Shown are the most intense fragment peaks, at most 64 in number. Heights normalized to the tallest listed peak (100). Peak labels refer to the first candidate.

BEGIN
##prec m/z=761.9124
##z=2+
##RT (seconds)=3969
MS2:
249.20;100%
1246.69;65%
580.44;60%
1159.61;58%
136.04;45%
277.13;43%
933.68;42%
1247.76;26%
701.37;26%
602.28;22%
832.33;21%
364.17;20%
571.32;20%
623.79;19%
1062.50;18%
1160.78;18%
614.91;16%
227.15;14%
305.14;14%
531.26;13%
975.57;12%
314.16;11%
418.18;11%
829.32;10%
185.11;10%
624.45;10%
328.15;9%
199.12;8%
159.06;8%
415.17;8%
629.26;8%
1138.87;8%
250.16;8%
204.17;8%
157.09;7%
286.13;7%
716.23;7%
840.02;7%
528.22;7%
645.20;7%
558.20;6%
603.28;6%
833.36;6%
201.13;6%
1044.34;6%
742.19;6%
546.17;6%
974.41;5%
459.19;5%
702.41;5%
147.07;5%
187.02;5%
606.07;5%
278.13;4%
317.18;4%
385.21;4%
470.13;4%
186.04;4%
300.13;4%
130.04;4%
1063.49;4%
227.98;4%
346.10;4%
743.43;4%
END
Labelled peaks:
147.07,y(1) +K
204.17,y(2) +G
305.14,y(3) +T
418.18,y(4) +L
531.26,y(5) +L
602.28,y(6) +A
701.37,y(7) +V
832.33,y(8) +M
933.68,y(9) +T
1062.50,y(10) +E
1159.61,y(11) +P
580.44,y(11)++
1246.69,y(12) +S
623.79,y(12)++
277.13,b(2) +YI
364.17,b(3) +S
130.04,y(1)-NH3
187.02,y(2)-NH3
571.32,y(11)-H2O++
614.91,y(12)-H2O++
346.10,b(3)-H2O
974.41,b(9)-H2O
249.20,a(2)
603.28,y(6) 13C
702.41,y(7) 13C
833.36,y(8) 13C
1063.49,y(10) 13C
1160.78,y(11) 13C
1247.76,y(12) 13C
First choice: YISPETMVALLTGK, 0.99
Chemical formula: C69H115N15O21S
Theoretical neutral mass: 1521.8113 Da
Intensity explained: 70%
Bonds covered: 12 of 13
Protein match: M-phase inducer phosphatase 2 (CDC25B, P30305)

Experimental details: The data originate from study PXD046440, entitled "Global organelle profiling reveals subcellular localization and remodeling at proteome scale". Species listed for the study: Homo sapiens and Human coronavirus OC43. The sample: strain: HEK293; material: cells. The protease used was trypsin. Instrument: Orbitrap Fusion Lumos, HCD. The fragment scans are low resolution (about ±0.5 m/z).